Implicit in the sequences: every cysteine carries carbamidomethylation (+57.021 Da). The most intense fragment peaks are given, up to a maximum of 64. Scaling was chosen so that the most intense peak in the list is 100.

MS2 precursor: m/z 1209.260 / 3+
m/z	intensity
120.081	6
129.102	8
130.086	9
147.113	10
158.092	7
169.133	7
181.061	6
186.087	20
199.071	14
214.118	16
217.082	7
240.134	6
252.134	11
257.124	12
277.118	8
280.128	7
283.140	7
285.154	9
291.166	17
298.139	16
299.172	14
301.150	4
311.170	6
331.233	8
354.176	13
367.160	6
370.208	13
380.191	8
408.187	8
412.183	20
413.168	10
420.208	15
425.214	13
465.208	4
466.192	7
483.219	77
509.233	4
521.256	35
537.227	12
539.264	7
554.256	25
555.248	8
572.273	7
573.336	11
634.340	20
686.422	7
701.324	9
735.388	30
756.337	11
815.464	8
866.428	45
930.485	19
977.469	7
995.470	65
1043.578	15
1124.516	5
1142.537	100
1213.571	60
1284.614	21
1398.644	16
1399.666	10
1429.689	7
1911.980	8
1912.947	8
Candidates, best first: {"[Gln->pyro-Glu]-QCAEKIASNSKIVVAMAKESVNAAFEMTLTEGSK": 0.90}
Formula: C154H257N41O53S3
Explained intensity: 55%
Taxon: Homo sapiens
Fragment ions: 120.081 (immonium F), 129.102 (y1-H2O), 130.086 (y1-NH3), 147.113 (y1), 158.092 (internal-NA-CO), 186.087 (internal-NA), 199.071 (internal-ES-H2O), 214.118 (internal-VN), 217.082 (internal-ES), 257.124 (internal-NAA), 277.118 (internal-FE), 283.140 (internal-SVN-H2O), 285.154 (internal-VNA), 291.166 (y3), 301.150 (internal-SVN), 420.208 (y4), 521.256 (y5), 634.340 (y6), 735.388 (y7), 866.428 (y8), 995.470 (y9), 1142.537 (y10), 1213.571 (y11), 1284.614 (y12), 1398.644 (y13)

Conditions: The sample was sourced from Homo sapiens. Peptides were fragmented with HCD.